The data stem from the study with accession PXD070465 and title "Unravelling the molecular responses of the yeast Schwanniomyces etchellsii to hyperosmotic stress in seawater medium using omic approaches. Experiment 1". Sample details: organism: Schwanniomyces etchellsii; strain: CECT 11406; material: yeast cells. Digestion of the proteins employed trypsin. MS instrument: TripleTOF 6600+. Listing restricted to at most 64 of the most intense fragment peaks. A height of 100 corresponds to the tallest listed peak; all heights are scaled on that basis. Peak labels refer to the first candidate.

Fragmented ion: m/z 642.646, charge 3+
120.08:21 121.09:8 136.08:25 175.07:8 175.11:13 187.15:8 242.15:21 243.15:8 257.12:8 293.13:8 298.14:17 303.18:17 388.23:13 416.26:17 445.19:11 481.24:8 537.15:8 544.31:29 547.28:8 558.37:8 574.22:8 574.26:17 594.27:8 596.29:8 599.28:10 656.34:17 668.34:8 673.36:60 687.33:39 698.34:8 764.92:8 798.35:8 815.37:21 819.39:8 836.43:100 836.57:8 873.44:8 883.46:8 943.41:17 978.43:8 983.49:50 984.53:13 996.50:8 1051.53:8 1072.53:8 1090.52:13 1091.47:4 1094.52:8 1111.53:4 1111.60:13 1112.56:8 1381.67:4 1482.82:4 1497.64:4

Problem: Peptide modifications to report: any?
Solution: No reportable modification.

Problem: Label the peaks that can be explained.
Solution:
| m/z | ion |
|---|---|
| 416.26 | y3 |
| 544.31 | y4 |
| 673.36 | y5 |
| 836.43 | y6 |
| 983.49 | y7 |
| 445.19 | b4 |
| 815.37 | b7 |
| 1090.52 | b9 |
| 656.34 | y5-NH3 |
| 819.39 | y6-NH3 |
| 1094.52 | y8-NH3 |
| 547.28 | y8-H2O(2+) |
| 668.34 | y10-NH3(2+) |
| 298.14 | b3-H2O |
| 798.35 | b7-NH3 |
| 242.15 | LQ internal |
| 120.08 | imm. F |
| 136.08 | imm. Y |

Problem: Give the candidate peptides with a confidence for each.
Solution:
- DSLEELQQFYEQIQR | 0.99

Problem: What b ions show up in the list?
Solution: b4, b7 and b9.

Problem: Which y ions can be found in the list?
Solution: y3, y4, y5, y6 and y7.

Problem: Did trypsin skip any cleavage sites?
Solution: No.

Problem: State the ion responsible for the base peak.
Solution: The peak at m/z 836.43 belongs to y6, i.e. the last 6 residues (YEQIQR), charge 1+.